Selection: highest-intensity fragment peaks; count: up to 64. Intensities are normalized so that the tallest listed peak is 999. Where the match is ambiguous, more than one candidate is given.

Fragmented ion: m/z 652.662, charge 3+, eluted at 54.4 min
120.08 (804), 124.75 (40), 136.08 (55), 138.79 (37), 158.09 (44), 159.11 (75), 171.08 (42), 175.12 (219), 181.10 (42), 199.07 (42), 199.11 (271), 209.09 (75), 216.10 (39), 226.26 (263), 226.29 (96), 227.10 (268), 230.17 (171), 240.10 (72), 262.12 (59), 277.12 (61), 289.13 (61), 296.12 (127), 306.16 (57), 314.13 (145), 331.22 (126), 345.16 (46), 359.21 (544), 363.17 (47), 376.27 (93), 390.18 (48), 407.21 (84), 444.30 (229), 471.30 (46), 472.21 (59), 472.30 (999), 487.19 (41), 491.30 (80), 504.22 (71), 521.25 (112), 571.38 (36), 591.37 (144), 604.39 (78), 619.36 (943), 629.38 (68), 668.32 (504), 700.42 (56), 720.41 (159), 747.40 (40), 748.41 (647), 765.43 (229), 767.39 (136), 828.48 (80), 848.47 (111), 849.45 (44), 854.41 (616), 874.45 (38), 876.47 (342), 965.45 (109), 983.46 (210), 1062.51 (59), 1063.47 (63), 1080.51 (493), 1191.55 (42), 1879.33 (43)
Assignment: [+229.1629]-EIFEQPESVFNTMR
Probability: 99%
Monoisotopic mass: 1954.9662 Da
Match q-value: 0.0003
Protein match: Glutamine--fructose-6-phosphate aminotransferase [isomerizing] 2 (GFPT2, O94808)
Position in protein: 329-342
Protein's organism: Homo sapiens
Measured neutral mass: 1954.964 Da
Stretches of unproven order: none
Assignments: {"175.12": "y1", "306.16": "y2", "407.21": "y3", "521.25": "y4", "668.32": "y5", "767.39": "y6", "854.41": "y7", "983.46": "y8", "1080.51": "y9", "359.21": "b1", "472.30": "b2", "619.36": "b3", "748.41": "b4", "876.47": "b5", "158.09": "y1-NH3", "289.13": "y2-NH3", "390.18": "y3-NH3", "504.22": "y4-NH3", "965.45": "y8-H2O", "1191.55": "y10-NH3", "331.22": "a1", "444.30": "a2", "591.37": "a3", "720.41": "a4", "848.47": "a5", "199.11": "internal PE-CO", "209.09": "internal PE-H2O", "216.10": "internal NT", "227.10": "internal PE", "262.12": "internal FN", "277.12": "internal FE", "296.12": "internal PES-H2O", "314.13": "internal PES", "345.16": "internal FNT-H2O", "363.17": "internal FNT", "120.08": "imm. F", "230.17": "tag ion"}

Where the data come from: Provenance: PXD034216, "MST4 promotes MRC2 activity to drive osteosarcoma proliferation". This one is from Homo sapiens. The proteins were cleaved with trypsin. For these measurements the instrument was Orbitrap Fusion and fragmentation was done by HCD.